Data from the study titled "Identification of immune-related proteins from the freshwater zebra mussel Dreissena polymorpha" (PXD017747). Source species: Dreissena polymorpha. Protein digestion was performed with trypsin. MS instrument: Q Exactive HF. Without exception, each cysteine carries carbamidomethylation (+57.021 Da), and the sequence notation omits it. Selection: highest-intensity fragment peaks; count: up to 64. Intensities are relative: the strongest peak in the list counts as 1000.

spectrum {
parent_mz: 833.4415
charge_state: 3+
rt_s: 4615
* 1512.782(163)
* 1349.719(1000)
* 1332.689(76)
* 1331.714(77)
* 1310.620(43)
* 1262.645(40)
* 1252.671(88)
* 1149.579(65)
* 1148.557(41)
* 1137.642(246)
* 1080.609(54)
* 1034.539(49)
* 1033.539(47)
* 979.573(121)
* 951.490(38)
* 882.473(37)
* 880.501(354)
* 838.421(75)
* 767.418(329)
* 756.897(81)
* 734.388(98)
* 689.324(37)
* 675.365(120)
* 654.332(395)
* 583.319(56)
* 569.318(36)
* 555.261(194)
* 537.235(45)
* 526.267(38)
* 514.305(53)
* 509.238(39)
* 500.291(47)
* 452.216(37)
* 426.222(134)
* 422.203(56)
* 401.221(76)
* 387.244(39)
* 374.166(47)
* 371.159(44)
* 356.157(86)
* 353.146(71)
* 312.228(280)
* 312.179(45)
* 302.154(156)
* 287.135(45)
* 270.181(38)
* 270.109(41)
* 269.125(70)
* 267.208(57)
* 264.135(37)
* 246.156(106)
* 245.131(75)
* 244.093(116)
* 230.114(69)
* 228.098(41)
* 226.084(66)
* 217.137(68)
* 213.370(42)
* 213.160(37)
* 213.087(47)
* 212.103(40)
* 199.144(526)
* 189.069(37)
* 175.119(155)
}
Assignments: 175.12 (y1 +R), 312.18 (y2 +H), 426.22 (y3 +N), 555.26 (y4 +E), 654.33 (y5 +V), 767.42 (y6 +I), 880.50 (y7 +L), 979.57 (y8 +V), 1080.61 (y9 +T), 1137.64 (y10 +G), 569.32 (y10 2+), 1252.67 (y11 +D), 1349.72 (y12 +P), 675.37 (y12 2+), 1512.78 (y13 +Y), 756.90 (y13 2+), 199.14 (b2 +VV), 312.23 (b3 +L), 500.29 (b5 +MG), 1331.71 (y12-H2O), 1332.69 (y12-NH3), 189.07 (internal MG), 212.10 (internal TQ-H2O), 213.09 (internal PD), 213.16 (internal VL), 217.14 (internal LM-CO), 226.08 (internal EN-H2O), 230.11 (internal TQ), 244.09 (internal EN), 245.13 (internal LM), 269.13 (internal GTQ-H2O), 270.11 (internal PDG), 287.14 (internal GTQ), 302.15 (internal LMG), 371.16 (internal PDGT), 374.17 (internal SGTQ), 401.22 (internal VLMG)
Candidates:
- VVLMGLSGTQYPDGTVLIVENHR, probability 99%
Modifications: none | Elemental formula: C110H180N30O34S | From protein: Metalloendopeptidase (DPMN_149958, A0A9D4FCS7) | Residues: 1108-1130 | Measured neutral mass: 2497.303 Da